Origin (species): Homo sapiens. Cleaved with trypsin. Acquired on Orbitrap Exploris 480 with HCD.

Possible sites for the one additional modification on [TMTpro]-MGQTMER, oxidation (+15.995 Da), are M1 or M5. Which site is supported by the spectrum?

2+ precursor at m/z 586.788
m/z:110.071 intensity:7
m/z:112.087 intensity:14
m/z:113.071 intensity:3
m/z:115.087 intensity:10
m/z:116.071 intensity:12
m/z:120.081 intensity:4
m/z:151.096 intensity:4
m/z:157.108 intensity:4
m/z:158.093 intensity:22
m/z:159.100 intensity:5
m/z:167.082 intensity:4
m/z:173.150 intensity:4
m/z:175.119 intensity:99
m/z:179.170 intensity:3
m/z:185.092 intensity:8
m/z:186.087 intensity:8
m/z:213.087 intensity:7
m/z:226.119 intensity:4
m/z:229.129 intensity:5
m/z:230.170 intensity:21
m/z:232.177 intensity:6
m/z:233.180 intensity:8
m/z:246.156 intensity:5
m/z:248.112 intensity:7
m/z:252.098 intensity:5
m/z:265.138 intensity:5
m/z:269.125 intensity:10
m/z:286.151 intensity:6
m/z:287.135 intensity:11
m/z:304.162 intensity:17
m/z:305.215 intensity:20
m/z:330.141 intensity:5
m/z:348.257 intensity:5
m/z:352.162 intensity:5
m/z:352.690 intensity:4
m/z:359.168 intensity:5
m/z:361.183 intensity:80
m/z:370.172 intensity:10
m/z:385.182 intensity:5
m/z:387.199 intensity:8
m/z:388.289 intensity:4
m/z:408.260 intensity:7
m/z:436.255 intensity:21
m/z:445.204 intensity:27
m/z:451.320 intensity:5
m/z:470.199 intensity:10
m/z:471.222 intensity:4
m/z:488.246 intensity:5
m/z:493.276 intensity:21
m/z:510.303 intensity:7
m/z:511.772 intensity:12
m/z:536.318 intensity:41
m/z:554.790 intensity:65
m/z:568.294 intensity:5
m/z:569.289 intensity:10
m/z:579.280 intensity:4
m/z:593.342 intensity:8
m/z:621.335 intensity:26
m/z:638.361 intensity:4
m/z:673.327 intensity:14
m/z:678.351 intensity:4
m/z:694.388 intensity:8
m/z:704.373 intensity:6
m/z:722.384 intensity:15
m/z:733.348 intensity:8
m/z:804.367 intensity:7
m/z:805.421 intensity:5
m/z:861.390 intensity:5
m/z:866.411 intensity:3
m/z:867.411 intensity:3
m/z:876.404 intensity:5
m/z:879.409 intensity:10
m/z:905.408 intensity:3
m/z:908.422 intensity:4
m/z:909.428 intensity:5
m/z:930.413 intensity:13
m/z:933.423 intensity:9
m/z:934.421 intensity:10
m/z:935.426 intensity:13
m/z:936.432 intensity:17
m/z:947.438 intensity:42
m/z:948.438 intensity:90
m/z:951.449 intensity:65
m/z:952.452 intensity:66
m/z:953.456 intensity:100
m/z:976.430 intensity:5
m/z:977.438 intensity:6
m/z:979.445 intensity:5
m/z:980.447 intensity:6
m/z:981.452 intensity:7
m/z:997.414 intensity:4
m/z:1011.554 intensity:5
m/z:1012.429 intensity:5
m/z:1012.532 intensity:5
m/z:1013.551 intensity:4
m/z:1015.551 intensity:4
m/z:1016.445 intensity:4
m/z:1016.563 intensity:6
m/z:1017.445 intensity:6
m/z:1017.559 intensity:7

Evidence: b1 at 436.255, b2 at 493.276 and b3 at 621.335. Fits M5. Does not fit M1. The residue carrying it is M5: [TMTpro]-MGQTM[Oxidation]ER.

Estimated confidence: 99%
Explained peaks:
immonium R-NH3	112.087
y1-H2O	157.108
y1-NH3	158.093
y1	175.119
y2-H2O	286.151
y2-NH3	287.135
y2	304.162
whole tag	305.215
y3-CH4SO	387.199
a1	408.260
b1	436.255
y4-CH4SO	488.246
b2	493.276
parent-CH4SO^2	554.790
a3	593.342
b3	621.335
y6-CH4SO	673.327
a4	694.388
b4-H2O	704.373
b4	722.384
b5-CH4SO	805.421
b6-H2O	980.447
b6-H2O+i	981.452